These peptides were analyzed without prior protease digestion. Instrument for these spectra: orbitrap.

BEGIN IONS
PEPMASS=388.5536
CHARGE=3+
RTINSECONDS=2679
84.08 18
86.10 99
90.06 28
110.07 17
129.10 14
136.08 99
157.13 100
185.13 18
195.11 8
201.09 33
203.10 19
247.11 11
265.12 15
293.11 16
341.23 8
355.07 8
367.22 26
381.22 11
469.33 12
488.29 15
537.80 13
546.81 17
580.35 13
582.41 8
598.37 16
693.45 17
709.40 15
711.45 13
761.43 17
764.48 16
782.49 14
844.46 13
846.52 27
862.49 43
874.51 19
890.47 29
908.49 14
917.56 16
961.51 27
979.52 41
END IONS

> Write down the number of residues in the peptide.
Residue count: 10.

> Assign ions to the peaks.
  84.08 K-NH3 immonium
  86.10 L/I immonium
  90.06 y1
  136.08 Y immonium
  157.13 a2
  185.13 b2
  201.09 y2-H2O
  265.12 internal EY-CO
  293.11 internal EY
  341.23 internal LAR
  469.33 internal ARLK
  537.80 b9²⁺
  546.81 y9²⁺
  764.48 b7-H2O
  782.49 b7
  890.47 y7-H2O
  908.49 y7
  961.51 y8-H2O
  979.52 y8

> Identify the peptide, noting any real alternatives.
ALARLKEYEA (99%)

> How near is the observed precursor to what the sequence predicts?
The deviation from the calculated m/z of 388.5522 is +3.7 ppm.

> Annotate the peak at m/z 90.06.
That's y1 at m/z 90.06, in other words the last residue (A), charge 1+.